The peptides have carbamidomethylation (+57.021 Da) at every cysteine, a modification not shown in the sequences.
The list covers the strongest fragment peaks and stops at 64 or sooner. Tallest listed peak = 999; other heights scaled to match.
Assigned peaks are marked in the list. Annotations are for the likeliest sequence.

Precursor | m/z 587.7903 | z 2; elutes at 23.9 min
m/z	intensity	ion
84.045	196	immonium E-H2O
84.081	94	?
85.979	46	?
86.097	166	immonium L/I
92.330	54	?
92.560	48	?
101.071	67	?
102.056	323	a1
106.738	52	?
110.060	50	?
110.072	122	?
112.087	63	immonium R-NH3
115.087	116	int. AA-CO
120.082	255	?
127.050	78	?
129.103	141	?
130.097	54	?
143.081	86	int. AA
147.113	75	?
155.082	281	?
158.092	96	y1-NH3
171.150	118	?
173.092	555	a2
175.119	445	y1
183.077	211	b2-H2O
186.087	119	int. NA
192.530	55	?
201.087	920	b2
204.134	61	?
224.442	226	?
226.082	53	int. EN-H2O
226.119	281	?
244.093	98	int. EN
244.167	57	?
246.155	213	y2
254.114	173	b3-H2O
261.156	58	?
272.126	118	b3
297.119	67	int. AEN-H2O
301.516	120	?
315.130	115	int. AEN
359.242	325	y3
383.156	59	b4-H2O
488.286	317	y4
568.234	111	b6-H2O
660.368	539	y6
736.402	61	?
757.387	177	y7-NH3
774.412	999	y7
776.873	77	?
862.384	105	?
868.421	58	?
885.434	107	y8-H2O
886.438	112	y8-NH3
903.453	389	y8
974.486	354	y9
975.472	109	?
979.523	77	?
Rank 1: EAAENATELAR (confident)
Calculated monoisotopic mass: 1173.5626 Da | Matched intensity: 73% | Measured neutral mass: 1173.566 Da

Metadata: The sample derives from Streptomyces peucetius subsp. caesius. Enzymatic digestion was performed using trypsin. Acquired on Q Exactive HF with HCD.